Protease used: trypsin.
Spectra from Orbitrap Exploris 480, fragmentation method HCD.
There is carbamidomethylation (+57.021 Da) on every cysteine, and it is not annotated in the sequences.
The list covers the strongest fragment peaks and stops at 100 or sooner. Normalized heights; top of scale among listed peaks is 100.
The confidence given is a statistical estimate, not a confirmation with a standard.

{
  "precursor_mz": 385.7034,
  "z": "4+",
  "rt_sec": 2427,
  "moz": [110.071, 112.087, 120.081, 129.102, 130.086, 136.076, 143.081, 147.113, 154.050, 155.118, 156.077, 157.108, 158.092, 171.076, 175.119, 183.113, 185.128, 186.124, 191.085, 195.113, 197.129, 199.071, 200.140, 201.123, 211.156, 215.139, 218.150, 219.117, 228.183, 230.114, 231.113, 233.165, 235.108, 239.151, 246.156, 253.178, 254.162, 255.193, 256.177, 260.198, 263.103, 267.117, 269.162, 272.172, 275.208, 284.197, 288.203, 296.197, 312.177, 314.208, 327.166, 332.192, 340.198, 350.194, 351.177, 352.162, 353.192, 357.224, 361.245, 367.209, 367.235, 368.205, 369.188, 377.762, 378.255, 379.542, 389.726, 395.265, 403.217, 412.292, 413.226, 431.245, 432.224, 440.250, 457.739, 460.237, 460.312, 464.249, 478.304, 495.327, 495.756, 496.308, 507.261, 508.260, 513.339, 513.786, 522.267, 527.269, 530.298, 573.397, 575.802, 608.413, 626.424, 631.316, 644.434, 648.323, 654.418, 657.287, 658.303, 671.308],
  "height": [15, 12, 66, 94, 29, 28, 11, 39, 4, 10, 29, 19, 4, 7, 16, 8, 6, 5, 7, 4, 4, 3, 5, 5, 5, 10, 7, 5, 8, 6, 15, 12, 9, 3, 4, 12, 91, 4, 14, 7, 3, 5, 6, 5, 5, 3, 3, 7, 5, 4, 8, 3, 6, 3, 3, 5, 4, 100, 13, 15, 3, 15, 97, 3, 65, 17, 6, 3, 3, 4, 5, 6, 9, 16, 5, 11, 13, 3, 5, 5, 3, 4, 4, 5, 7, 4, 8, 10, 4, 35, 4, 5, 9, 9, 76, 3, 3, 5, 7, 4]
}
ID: FLESSSLKEEDKK
Match confidence: 0.90
Modifications: none
Elemental formula: C67H110N16O25
Precursor error: +1.1 ppm
Matched intensity: 19%
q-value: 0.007
Residues the ladder does not order: F1-E3, S4-K8, E9-D11
Peak labels: 147.113 = y1, 275.208 = y2, 648.323 = y5, 575.802 = y10^2+, 129.102 = y1-18, 130.086 = y1-17, 631.316 = y11-18^2+, 233.165 = a2, 120.081 = imm F